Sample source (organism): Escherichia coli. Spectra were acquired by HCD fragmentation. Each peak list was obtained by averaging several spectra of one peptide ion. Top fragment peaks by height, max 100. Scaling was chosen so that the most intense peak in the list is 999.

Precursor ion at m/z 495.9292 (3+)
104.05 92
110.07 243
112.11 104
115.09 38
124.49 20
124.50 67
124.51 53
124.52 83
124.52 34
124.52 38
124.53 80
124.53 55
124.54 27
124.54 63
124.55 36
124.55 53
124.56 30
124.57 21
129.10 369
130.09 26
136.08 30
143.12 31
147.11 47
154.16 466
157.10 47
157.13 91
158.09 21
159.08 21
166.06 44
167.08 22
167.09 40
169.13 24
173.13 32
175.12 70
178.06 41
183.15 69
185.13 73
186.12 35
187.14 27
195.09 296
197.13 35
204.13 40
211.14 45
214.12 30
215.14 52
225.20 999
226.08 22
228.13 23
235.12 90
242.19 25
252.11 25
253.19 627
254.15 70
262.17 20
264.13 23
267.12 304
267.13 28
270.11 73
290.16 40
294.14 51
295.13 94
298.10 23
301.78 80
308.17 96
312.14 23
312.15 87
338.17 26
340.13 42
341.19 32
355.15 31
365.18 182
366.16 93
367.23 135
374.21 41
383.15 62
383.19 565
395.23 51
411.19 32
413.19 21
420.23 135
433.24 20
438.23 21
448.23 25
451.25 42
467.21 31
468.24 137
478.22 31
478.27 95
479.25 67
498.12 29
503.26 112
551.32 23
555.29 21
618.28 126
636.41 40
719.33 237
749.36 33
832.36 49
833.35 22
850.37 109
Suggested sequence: LKPSPIMTDEQAR
ID confidence: highly likely
Mods: none
Chemical formula: C63H108N18O21S
Intensity explained: 11%
Backbone bonds with an ion: 8 of 12
Species: Escherichia coli
Order not shown by the fragments: L1-K2, P3-P5, Q11-A12
Ion assignments: 719.33 is y6, 618.28 is y5, 503.26 is y4, 850.37 is y7, 104.05 is imm M, 175.12 is y1, 832.36 is y7-18, 374.21 is y3, 636.41 is b6, 242.19 is b2, 833.35 is y7-18 isotope, 158.09 is y1-17, 262.17 is b5^2